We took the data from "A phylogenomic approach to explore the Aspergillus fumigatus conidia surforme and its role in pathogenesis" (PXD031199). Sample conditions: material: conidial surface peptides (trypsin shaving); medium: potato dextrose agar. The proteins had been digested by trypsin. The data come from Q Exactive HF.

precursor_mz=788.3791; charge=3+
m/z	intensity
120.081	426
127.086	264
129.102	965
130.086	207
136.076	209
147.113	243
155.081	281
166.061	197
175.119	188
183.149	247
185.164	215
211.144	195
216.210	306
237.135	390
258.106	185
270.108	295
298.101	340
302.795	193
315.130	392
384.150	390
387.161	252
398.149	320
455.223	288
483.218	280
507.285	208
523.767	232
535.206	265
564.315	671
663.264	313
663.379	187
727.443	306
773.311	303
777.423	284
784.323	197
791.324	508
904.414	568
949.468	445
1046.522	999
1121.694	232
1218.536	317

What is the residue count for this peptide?
21 amino acid residues.

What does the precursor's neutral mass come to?
Applying (m/z − 1.00728) × 3 yields 2362.115 Da.

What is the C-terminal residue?
Lysine, K.

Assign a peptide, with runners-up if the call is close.
EMHHQQLQEGVPGDNVGFNVK, probability 0.99

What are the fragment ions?
120.081 = imm F, 127.086 = internal PG-CO, 129.102 = y1-H2O, 130.086 = y1-NH3, 147.113 = y1, 155.081 = internal PG, 258.106 = internal QE, 270.108 = internal PGD, 315.130 = internal QEG, 384.150 = internal PGDN, 387.161 = b6-H2O++, 398.149 = b3, 483.218 = internal PGDNV, 507.285 = y4, 523.767 = y10++, 535.206 = b4, 564.315 = y5, 663.264 = b5, 663.379 = y6, 773.311 = b6-H2O, 777.423 = y7, 791.324 = b6, 904.414 = b7, 949.468 = y9, 1046.522 = y10, 1218.536 = b10

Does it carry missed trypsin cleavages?
It has none.